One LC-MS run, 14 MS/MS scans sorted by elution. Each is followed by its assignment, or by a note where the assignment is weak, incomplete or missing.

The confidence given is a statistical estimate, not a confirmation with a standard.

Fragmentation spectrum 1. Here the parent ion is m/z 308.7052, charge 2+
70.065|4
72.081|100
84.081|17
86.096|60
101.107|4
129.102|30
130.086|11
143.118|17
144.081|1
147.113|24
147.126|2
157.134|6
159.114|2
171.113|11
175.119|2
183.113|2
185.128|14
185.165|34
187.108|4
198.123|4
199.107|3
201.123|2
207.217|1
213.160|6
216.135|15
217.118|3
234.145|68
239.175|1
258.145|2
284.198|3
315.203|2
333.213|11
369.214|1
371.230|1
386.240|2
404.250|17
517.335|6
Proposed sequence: not identified

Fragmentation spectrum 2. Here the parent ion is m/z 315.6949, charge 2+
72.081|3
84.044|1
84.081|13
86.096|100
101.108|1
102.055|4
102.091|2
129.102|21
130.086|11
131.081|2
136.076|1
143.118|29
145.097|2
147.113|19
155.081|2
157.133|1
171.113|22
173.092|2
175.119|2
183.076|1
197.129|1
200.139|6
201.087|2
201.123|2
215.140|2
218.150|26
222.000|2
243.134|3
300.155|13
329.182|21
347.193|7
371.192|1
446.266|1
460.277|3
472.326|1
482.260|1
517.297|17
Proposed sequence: no reliable match

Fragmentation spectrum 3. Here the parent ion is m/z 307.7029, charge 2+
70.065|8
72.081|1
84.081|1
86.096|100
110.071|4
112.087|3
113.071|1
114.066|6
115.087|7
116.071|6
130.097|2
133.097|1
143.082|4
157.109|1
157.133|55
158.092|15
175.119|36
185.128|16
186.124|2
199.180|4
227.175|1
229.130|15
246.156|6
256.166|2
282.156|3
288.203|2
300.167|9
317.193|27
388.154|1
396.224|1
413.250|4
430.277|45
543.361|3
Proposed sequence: unassigned

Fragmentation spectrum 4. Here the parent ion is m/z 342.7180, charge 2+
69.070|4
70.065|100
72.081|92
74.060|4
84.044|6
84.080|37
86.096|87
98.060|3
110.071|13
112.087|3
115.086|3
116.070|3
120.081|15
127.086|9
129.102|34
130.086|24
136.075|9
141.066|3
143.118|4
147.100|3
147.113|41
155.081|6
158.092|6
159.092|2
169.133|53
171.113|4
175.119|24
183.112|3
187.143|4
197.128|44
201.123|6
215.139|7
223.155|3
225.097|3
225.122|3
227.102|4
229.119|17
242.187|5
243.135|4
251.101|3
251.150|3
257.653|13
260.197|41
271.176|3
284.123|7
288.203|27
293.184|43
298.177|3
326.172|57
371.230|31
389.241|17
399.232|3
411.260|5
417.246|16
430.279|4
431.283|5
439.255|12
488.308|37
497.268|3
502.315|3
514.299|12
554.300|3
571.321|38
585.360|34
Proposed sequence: unknown

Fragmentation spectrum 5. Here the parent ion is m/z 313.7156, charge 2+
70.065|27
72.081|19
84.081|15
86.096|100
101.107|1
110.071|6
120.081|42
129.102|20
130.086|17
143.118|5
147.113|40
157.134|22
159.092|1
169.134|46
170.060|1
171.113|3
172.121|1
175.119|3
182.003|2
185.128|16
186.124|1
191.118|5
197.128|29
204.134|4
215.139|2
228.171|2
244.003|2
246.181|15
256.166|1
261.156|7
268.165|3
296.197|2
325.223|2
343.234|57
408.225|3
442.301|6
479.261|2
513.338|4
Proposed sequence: not identified

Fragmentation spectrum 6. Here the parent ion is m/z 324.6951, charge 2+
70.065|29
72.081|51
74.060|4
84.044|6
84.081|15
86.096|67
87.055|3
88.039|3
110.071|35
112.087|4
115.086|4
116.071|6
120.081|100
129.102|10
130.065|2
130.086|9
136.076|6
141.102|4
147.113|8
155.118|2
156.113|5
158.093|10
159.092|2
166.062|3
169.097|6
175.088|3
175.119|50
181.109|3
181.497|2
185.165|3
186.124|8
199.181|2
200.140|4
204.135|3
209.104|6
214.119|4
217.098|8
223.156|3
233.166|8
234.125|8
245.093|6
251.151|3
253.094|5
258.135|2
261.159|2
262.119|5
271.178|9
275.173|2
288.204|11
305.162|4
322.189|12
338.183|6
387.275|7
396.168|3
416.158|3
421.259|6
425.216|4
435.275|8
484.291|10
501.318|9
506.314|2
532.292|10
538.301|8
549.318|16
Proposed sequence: none found

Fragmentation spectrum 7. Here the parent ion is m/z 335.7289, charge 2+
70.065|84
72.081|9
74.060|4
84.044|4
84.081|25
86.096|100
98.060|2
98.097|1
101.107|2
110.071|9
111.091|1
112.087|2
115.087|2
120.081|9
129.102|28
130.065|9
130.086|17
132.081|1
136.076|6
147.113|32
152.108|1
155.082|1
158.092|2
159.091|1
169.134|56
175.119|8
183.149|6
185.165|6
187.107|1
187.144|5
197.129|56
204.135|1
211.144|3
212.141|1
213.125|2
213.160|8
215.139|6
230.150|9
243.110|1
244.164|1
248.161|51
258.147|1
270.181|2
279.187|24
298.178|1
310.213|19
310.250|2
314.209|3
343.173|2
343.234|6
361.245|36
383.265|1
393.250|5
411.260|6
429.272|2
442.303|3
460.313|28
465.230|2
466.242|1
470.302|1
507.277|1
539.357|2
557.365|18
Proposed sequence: unassigned

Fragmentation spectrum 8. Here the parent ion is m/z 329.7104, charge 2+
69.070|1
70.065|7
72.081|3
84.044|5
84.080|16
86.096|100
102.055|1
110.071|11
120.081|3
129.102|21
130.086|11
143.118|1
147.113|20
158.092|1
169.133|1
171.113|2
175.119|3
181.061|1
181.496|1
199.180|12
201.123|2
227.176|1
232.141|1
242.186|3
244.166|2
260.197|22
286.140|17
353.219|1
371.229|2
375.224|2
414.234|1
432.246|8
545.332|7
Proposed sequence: unassigned

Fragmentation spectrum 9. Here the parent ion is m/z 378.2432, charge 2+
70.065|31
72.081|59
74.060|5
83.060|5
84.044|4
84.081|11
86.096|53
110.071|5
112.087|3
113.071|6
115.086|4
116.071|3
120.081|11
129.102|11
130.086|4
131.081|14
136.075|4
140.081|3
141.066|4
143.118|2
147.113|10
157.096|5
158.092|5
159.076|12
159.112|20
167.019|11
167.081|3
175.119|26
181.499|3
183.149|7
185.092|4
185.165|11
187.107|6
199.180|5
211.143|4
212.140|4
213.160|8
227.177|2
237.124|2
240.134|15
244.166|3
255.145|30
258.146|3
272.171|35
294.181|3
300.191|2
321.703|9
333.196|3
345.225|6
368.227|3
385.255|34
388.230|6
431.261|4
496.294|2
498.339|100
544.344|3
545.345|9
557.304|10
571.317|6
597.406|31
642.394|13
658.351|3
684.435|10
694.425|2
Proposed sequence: ASVLIPR
Reliability: 95%
Could also be: none close
Assignments: immonium P (70.065), immonium V (72.081), immonium L/I (86.096), immonium R-17 (112.087), a2 (131.081), b2-18 (141.066), y1-17 (158.092), b2 (159.076), int(SV-28) (159.112), y1 (175.119), int(IP-28) (183.149), int(VL-28) (185.165), int(SV) (187.107), int(LI-28) (199.180), int(IP) (211.143), int(VL) (213.160), int(LI) (227.177), b3-18 (240.134), y2-17 (255.145), b3 (258.146), y2 (272.171), int(SVL) (300.191), y3-17 (368.227), y3 (385.255), y4 (498.339), y5 (597.406), y6 (684.435)

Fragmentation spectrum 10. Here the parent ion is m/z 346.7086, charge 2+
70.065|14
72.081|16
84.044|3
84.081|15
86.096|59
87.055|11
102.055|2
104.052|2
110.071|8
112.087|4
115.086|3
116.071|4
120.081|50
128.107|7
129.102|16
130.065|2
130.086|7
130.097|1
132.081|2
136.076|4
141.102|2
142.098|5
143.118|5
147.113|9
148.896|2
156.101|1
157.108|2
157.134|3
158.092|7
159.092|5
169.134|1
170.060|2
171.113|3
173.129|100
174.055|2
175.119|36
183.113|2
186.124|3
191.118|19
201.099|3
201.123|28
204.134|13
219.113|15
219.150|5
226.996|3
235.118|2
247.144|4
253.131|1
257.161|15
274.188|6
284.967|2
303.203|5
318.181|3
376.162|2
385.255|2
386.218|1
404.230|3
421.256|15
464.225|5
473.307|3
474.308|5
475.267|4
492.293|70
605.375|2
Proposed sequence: unknown

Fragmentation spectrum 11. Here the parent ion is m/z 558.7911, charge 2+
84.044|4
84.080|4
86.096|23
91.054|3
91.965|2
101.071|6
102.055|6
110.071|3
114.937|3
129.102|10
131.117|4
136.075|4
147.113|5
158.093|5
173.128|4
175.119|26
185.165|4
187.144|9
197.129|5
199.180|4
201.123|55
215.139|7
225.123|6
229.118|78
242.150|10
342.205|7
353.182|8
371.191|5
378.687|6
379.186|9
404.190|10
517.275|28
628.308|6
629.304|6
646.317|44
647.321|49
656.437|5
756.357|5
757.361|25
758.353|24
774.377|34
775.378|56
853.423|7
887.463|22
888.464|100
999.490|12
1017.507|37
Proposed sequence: no confident match

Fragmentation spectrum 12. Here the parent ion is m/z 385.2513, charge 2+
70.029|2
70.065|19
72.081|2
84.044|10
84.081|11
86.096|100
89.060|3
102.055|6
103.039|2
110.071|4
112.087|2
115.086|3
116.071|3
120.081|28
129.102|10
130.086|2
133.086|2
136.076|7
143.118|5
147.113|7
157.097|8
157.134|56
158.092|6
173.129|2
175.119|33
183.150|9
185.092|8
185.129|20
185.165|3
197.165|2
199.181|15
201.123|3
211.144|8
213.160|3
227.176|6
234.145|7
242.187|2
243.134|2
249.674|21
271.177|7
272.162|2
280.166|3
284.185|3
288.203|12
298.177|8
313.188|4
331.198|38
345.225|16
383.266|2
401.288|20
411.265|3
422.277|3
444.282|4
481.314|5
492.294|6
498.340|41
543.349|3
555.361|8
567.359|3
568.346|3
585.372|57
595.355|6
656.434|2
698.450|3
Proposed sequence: ALSPLIR
Reliability: 95%
Could also be: none close
Assignments: immonium P (70.065), immonium L/I (86.096), immonium R-17 (112.087), int(SP-28) (157.097), a2 (157.134), y1-17 (158.092), int(LS-28) (173.129), y1 (175.119), int(PL-28) (183.150), int(SP) (185.092), b2 (185.129), int(LI-28) (199.181), int(LS) (201.123), int(PL) (211.144), int(LI) (227.176), y4^2+ (249.674), y2-17 (271.177), b3 (272.162), int(LSP-18) (280.166), y5-18^2+ (284.185), y2 (288.203), int(LSP) (298.177), y3 (401.288), y4-17 (481.314), y4 (498.340), y5-18 (567.359), y5-17 (568.346), y5 (585.372), y6 (698.450)

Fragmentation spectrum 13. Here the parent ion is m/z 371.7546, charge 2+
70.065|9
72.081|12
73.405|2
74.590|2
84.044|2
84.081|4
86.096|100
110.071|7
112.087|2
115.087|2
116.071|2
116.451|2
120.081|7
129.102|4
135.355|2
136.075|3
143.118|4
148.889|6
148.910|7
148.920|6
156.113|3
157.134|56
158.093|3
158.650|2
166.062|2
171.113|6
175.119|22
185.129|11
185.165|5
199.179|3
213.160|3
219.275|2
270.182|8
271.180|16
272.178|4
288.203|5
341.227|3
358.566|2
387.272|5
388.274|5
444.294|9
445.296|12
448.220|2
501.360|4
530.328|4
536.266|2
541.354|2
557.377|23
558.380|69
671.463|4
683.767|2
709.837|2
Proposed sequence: unidentified

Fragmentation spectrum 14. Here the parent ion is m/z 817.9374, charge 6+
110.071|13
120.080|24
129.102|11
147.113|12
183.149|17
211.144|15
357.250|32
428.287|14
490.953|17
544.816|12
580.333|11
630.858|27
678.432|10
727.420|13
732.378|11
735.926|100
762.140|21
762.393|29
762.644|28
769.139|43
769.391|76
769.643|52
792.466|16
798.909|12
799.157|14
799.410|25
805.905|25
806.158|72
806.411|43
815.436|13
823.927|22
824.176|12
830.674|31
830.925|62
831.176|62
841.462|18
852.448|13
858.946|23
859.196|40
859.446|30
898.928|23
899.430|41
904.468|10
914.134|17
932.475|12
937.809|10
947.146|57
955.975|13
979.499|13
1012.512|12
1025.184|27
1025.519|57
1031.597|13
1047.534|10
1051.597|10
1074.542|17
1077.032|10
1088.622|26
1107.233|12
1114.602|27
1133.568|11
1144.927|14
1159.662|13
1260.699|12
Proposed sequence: no confident match

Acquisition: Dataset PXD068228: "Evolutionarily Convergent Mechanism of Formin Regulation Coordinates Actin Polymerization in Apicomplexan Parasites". Derived from Toxoplasma gondii ME49. The sample: strain: ME49; extract: in-gel tryptic digest. enzyme=trypsin. Source instrument: Orbitrap Eclipse.